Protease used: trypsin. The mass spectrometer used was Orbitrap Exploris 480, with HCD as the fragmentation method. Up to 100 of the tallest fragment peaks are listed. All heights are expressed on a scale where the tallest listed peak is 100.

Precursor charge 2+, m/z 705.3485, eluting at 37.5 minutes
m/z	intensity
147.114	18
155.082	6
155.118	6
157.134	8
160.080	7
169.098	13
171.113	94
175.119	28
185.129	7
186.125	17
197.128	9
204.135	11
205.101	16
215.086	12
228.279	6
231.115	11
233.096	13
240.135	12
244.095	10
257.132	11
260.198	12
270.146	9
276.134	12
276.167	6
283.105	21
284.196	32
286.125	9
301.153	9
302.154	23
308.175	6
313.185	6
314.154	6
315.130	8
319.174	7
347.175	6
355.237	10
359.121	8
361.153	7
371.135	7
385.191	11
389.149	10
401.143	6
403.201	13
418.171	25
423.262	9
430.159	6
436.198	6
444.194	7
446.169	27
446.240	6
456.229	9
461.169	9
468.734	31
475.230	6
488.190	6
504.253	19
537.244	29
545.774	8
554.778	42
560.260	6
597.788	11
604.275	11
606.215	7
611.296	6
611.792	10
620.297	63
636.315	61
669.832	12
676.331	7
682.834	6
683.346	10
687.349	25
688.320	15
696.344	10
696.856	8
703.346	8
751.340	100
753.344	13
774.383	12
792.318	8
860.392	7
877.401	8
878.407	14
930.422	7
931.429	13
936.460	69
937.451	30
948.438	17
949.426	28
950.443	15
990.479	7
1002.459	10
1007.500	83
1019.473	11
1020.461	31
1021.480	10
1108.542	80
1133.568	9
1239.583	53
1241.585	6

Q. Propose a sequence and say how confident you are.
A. AVMTAK[Carbamidomethyl]DVTC[Carbamidomethyl]TR
Probability: 90%

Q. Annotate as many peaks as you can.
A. 171.113 = b2, 175.119 = y1, 205.101 = internal-MT-CO, 215.086 = internal-MT-H2O, 231.115 = internal-VM, 233.096 = internal-MT, 276.167 = y2, 301.153 = internal-K[Carbamidomethyl]D, 302.154 = b3, 361.153 = internal-VTC[Carbamidomethyl], 385.191 = b4-H2O, 403.201 = b4, 436.198 = y3, 456.229 = b5-H2O, 468.734 = y7^2, 504.253 = y8^2, 537.244 = y4, 545.774 = y9-H2O^2, 554.778 = y9^2, 611.296 = y10-H2O^2, 620.297 = y10^2, 636.315 = y5, 669.832 = y11^2, 696.344 = prec-H2O^2, 751.340 = y6, 774.383 = b7, 936.460 = y7, 990.479 = y8-NH3, 1007.500 = y8, 1108.542 = y9, 1239.583 = y10